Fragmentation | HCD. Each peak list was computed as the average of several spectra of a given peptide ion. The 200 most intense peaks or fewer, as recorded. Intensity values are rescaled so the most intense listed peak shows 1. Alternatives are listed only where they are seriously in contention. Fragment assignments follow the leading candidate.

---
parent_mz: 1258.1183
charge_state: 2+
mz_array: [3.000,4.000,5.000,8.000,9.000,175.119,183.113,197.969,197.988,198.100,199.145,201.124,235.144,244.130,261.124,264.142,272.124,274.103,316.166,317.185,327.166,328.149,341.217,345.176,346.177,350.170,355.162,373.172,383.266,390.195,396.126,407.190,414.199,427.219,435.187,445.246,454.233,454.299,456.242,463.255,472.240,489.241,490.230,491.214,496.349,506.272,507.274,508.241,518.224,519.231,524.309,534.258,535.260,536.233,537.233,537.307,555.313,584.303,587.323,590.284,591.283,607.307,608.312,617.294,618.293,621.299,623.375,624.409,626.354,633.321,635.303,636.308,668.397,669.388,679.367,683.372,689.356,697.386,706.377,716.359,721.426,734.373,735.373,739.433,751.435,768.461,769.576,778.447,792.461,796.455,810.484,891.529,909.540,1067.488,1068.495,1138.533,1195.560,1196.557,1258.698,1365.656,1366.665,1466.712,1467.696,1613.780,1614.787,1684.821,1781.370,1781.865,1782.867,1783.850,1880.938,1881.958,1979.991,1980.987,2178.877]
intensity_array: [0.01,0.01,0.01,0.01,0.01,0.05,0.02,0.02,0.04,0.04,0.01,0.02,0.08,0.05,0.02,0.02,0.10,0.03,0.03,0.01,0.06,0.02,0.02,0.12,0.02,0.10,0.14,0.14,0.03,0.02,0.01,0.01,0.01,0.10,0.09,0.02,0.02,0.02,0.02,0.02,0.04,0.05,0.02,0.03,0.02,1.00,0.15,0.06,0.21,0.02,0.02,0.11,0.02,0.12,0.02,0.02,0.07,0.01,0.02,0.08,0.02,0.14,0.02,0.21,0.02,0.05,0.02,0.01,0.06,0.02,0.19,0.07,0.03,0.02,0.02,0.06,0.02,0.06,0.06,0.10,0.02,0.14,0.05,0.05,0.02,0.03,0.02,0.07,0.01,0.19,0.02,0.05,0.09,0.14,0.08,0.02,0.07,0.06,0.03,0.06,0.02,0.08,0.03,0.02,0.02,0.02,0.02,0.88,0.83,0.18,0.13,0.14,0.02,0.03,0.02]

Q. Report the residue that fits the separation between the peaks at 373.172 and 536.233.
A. It works out to 163.061, which fits tyrosine (Y) (residue mass 163.063).

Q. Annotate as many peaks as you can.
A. 175.119 (y1) | 199.145 (internal-VV) | 261.124 (internal-PY) | 272.124 (internal-N[Deamidated]GV) | 274.103 (b3) | 316.166 (internal-PAF) | 345.176 (a4) | 346.177 (a4 M+1) | 355.162 (b4-H2O) | 373.172 (b4) | 435.187 (internal-N[Deamidated]GVY) | 489.241 (y4-NH3) | 506.272 (y4) | 507.274 (y4 M+1) | 508.241 (a5) | 518.224 (b5-H2O) | 519.231 (b5-H2O M+1) | 536.233 (b5) | 537.233 (b5 M+1) | 587.323 (internal-PAFTGL) | 607.307 (a6) | 608.312 (a6 M+1) | 617.294 (b6-H2O) | 618.293 (b6-H2O M+1) | 621.299 (y5) | 635.303 (b6) | 636.308 (b6 M+1) | 706.377 (a7) | 716.359 (b7-H2O) | 734.373 (b7) | 735.373 (b7 M+1) | 1067.488 (y8) | 1068.495 (y8 M+1) | 1138.533 (y9) | 1195.560 (y10) | 1196.557 (y10 M+1) | 1365.656 (y12) | 1366.665 (y12 M+1) | 1466.712 (y13) | 1467.696 (y13 M+1) | 1613.780 (y14) | 1614.787 (y14 M+1) | 1684.821 (y15) | 1781.865 (y16) | 1782.867 (y16 M+1) | 1783.850 (y16 M+2) | 1880.938 (y17) | 1881.958 (y17 M+1) | 1979.991 (y18) | 1980.987 (y18 M+1)

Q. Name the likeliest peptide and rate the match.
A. TN[Deamidated]GVYVVPAFTGLGAPYWDPYAR (99%)

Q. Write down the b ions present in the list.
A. b3, b4, b5, b6 and b7.

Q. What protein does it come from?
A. Glycerol kinase (glpK, P0A6F3), residues 340 to 362.

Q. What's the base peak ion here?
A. For m/z 506.272, the assignment is y4: the last 4 residues (PYAR), charge 1+.